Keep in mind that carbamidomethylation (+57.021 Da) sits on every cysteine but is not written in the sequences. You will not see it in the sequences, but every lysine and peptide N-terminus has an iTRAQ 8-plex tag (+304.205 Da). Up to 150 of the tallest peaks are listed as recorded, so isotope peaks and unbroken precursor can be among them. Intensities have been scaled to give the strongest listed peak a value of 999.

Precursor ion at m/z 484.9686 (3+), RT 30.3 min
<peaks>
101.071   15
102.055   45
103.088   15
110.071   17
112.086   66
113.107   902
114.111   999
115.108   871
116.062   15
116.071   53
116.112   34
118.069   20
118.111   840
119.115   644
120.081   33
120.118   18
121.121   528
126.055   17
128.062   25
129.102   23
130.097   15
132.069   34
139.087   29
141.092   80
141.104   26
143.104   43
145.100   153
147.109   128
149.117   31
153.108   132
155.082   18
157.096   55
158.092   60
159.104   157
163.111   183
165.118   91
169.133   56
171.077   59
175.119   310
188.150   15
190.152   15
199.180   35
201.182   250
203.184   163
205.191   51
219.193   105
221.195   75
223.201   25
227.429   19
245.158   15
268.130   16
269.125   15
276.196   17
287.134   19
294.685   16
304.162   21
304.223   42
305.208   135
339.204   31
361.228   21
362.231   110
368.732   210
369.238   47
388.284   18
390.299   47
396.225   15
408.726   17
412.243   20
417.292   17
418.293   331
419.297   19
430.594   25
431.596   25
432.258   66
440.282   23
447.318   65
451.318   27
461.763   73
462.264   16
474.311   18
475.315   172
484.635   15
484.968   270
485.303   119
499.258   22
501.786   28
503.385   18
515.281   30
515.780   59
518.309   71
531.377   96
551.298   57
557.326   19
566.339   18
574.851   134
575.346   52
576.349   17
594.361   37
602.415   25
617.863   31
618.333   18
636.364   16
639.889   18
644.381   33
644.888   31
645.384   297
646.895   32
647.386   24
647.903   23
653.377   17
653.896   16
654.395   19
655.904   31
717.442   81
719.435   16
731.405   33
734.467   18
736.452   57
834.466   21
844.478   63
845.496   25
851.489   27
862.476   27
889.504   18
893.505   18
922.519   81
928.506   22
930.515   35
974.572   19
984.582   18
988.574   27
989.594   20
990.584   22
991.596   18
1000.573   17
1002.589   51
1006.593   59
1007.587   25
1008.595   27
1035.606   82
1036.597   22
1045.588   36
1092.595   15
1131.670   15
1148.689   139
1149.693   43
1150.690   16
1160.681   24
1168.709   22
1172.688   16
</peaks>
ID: LLADKER [near certain, 99%]
Formula: C50[13C]14H113N17[15N]2O18 | Theoretical neutral mass: 1451.8921 Da | Precursor mass error: -5.6 ppm | Matched intensity: 58% | Cleavages seen: 6 of 6 | Observed mass: 1451.884 Da | Order not shown by the fragments: none
Assigned peaks: 102.055 [immonium E], 112.086 [immonium R-NH3], 113.107 [reporter], 114.111 [reporter], 115.108 [reporter], 116.112 [reporter], 118.111 [reporter], 119.115 [reporter], 120.118 [reporter], 121.121 [reporter], 158.092 [y1-NH3+], 175.119 [y1+], 287.134 [y2-NH3+], 304.162 [y2+], 305.208 [tag ion], 368.732 [y3++], 390.299 [a1+], 418.293 [b1+], 419.297 [b1+ isotope], 461.763 [y5++], 462.264 [y5++ isotope], 484.968 [prec+++], 485.303 [prec+++ isotope], 503.385 [a2+], 518.309 [y6++], 531.377 [b2+], 602.415 [b3+], 639.889 [b6++], 717.442 [b4+], 719.435 [y3-NH3+], 736.452 [y3+], 834.466 [y4-NH3+], 851.489 [y4+], 922.519 [y5+], 1035.606 [y6+]

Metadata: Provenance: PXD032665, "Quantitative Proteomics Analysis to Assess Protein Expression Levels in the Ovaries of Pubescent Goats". Sample: Capra hircus. The sample: strain: Anhui white goat; material: ovary; itraq mix: prepubertal and pubertal ovaries. The sample was digested using trypsin. Mass spectrometer used: Q Exactive HF.